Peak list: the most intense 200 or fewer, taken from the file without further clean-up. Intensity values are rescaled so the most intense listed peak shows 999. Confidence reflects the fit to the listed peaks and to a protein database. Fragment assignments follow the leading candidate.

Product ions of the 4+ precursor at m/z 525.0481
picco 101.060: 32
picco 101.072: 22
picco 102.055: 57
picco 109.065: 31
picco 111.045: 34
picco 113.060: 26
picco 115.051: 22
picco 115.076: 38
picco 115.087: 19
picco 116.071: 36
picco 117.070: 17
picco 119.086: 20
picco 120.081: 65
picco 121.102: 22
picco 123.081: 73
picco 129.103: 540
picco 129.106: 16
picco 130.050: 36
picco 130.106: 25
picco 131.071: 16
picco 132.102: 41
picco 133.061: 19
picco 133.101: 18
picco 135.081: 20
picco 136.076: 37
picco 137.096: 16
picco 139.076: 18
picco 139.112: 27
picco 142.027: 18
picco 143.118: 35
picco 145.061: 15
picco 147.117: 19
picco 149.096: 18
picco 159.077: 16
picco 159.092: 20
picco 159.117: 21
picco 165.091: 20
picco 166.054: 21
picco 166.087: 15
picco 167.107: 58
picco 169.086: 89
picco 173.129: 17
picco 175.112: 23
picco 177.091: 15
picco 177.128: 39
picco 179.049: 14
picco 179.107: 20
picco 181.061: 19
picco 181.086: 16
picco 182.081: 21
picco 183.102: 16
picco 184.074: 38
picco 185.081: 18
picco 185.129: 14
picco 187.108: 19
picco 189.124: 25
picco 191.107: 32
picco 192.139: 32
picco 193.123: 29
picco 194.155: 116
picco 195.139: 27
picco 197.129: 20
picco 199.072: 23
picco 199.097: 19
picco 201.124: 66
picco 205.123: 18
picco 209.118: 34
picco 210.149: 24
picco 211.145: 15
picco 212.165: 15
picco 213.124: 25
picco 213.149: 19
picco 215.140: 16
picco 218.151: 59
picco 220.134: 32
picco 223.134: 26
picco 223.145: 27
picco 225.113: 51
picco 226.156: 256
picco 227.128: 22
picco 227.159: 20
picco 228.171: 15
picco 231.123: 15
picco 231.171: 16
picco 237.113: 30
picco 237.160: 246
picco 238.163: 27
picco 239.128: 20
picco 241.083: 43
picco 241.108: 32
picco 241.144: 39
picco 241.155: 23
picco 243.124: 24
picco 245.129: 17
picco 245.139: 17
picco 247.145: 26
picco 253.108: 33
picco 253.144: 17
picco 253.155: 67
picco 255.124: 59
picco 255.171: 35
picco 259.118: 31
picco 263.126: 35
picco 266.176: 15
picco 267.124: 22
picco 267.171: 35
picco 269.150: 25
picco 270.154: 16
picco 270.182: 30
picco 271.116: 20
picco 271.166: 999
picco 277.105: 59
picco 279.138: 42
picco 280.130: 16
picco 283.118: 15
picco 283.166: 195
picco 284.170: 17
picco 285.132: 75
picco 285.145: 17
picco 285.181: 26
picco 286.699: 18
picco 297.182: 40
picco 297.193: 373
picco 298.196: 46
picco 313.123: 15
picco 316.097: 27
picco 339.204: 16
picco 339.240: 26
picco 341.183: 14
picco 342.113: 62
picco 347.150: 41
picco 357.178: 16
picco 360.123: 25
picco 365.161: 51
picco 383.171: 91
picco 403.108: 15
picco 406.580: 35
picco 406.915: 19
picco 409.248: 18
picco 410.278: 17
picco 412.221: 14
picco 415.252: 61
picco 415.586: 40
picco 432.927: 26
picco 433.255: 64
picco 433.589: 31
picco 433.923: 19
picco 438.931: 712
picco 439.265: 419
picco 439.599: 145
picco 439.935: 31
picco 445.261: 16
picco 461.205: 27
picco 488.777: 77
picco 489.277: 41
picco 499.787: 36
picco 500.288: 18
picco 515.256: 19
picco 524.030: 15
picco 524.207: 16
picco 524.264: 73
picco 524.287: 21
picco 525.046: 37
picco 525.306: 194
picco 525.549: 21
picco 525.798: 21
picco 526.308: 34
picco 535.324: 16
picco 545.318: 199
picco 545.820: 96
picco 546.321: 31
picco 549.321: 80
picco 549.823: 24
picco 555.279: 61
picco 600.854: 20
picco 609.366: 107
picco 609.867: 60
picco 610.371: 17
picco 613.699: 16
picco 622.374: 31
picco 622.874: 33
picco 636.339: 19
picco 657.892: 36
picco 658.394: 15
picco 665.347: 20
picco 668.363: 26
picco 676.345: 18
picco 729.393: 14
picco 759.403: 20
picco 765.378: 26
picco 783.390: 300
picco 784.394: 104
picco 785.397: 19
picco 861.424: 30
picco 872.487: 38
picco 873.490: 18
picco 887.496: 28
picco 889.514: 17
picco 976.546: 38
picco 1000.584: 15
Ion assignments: a1 (102.055), b1 (130.050), y2-NH3 (201.124), y2 (218.151), b2-H2O (241.083), y5²⁺ (286.699), int PKA (297.193), int PKA M+1 (298.196), int PKL (339.240), int DPK (341.183), y11³⁺ (406.580), y11³⁺ M+1 (406.915), int PKAI (410.278), y12³⁺ (438.931), y12³⁺ M+1 (439.265), y12³⁺ M+2 (439.599), y12³⁺ M+3 (439.935), y8²⁺ (445.261), y9²⁺ (488.777), y9²⁺ M+1 (489.277), p⁴⁺ (525.046), int PKAID (525.306), int PKAID M+1 (526.308), y10²⁺ (545.318), y10²⁺ M+1 (545.820), y10²⁺ M+2 (546.321), b5 (555.279), y11-NH3²⁺ (600.854), y11²⁺ (609.366), y11²⁺ M+1 (609.867), y11²⁺ M+2 (610.371), y17³⁺ (613.699), y12²⁺ (657.892), y12²⁺ M+1 (658.394), b6 (668.363), b7-H2O (765.378), b7 (783.390), b7 M+1 (784.394), b7 M+2 (785.397), y8-NH3 (872.487), y8-NH3 M+1 (873.490), y8 (889.514), y9 (976.546)
Peptide candidates:
1. [Acetyl]-SEPKAIDPKLSTTDRVVKA, probability 90%
PTMs: acetylation on the N-terminus | Chemical formula: C91H157N25O31 | Theoretical neutral mass: 2096.1477 Da | Precursor mass error: +7.4 ppm | Intensity explained: 36% | Backbone bonds with an ion: 11 of 18 | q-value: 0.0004 | Protein: Protein phosphatase 3 catalytic subunit alpha (Ppp3ca, P63328) | Measured neutral mass: 2096.163 Da | Residues the ladder does not order: P3-A5, T12-D14, R15-V17, K18-A19

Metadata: The sample under study is from Mus musculus. Sample conditions: material: brain; strain: C57BL/KS; genotype: Lepr db/+; health: lean control; time: age 15 weeks. Digestion enzyme: none used. For these spectra the fragmentation method was HCD.